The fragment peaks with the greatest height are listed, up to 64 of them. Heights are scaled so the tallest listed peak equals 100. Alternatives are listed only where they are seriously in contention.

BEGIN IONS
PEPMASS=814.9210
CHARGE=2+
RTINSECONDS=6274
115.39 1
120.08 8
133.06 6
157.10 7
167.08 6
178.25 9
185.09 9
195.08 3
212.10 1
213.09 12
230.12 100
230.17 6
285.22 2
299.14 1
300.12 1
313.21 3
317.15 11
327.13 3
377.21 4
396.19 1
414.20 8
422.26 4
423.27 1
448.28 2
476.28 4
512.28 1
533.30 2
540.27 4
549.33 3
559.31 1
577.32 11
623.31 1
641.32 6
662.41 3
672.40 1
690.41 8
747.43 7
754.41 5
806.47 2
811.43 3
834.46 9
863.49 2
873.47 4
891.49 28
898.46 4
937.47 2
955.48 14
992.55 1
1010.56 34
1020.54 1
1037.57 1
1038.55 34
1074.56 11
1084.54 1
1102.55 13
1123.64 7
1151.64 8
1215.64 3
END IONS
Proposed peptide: (+229.16)-M(+15.99)YTLGSGFIPSPN (prob. 99%)
Mods: a TMT 6/10/11-plex tag on the N-terminus and oxidation on M1 | Molecular formula: C71[13C]4H114N15[15N]O22S | Bonds covered: 12 of 12 | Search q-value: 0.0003 | Species: Desulfitobacterium hafniense | Measured neutral mass: 1627.827 Da | Termini: one end was not made by the enzyme | Order taken from the database: none
Peak annotations: 133.06: y(1); 230.12: y(2); 317.15: y(3); 414.20: y(4); 377.21: b(1); 540.27: b(2); 641.32: b(3); 754.41: b(4); 811.43: b(5); 898.46: b(6); 955.48: b(7); 1102.55: b(8); 1215.64: b(9); 212.10: y(2)-H2O; 213.09: y(2)-NH3; 299.14: y(3)-H2O; 300.12: y(3)-NH3; 396.19: y(4)-H2O; 476.28: b(2)-CH4SO; 577.32: b(3)-CH4SO; 623.31: b(3)-H2O; 690.41: b(4)-CH4SO; 747.43: b(5)-CH4SO; 834.46: b(6)-CH4SO; 891.49: b(7)-CH4SO; 937.47: b(7)-H2O; 1038.55: b(8)-CH4SO; 1084.54: b(8)-H2O; 1151.64: b(9)-CH4SO; 512.28: a(2); 1074.56: a(8); 157.10: internal-PS-CO; 167.08: internal-PS-H2O; 185.09: internal-PS; 120.08: imm. F; 230.17: cleaved tag

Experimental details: The origin of the sample is Desulfitobacterium hafniense DCB-2. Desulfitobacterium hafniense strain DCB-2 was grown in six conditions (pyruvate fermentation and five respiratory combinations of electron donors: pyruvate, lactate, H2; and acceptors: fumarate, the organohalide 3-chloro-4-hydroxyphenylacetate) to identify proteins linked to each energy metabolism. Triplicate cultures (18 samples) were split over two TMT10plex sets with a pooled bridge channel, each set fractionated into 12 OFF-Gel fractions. Sample details: strain: DCB-2; material: cells; extract: OFF-Gel peptide fraction; fraction: 05. The peptides result from digestion with trypsin. Mass spectrometer: Orbitrap Fusion Lumos. Fragmentation method: HCD.